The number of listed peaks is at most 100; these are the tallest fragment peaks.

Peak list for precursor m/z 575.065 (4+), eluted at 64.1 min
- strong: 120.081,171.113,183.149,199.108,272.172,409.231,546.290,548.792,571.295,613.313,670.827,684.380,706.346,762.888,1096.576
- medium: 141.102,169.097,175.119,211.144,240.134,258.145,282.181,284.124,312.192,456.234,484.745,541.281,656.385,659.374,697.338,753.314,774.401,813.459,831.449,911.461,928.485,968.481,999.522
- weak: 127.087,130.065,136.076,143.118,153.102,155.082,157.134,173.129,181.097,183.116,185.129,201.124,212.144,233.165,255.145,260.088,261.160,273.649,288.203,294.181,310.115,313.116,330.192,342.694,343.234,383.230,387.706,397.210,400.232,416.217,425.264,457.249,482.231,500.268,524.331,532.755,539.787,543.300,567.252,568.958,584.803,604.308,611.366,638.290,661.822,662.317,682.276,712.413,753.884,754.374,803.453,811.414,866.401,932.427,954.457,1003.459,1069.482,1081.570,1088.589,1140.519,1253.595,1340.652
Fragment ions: {"175.119": "y1 +R", "288.203": "y2 +L", "425.264": "y3 +H", "524.331": "y4 +V", "611.366": "y5 +S", "712.413": "y6 +T", "813.459": "y7 +T", "928.485": "y8 +D", "999.522": "y9 +A", "500.268": "y9^2", "1096.576": "y10 +P", "548.792": "y10^2", "400.232": "b4", "457.249": "b5 +G", "571.295": "b6 +N", "684.380": "b7 +I", "342.694": "b7^2", "831.449": "b8 +F", "1088.589": "b11 +ISG", "911.461": "y8-NH3", "456.234": "y8-NH3^2", "539.787": "y10-H2O^2", "543.300": "a6", "656.385": "a7", "803.453": "a8", "240.134": "int ISG-H2O", "258.145": "int ISG", "282.181": "int LPA", "284.124": "int PAD", "397.210": "int LPAD", "120.081": "F immonium"}
Leading candidate: RSGVGNIFISGLPADTTSVHLR 0.99
Modified residues: none | Formula: C100H165N31O31 | Calculated monoisotopic mass: 2296.2288 Da | Cleavages seen: 16 of 21 | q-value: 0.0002 | Neutral mass: 2296.231 Da | Stretches of unproven order: R1-V4, I9-G11

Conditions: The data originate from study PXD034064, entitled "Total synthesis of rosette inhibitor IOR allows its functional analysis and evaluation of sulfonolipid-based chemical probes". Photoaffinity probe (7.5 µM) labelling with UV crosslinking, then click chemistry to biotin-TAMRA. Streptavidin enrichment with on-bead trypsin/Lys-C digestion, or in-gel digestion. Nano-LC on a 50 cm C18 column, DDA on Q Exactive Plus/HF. Digestion protease: trypsin.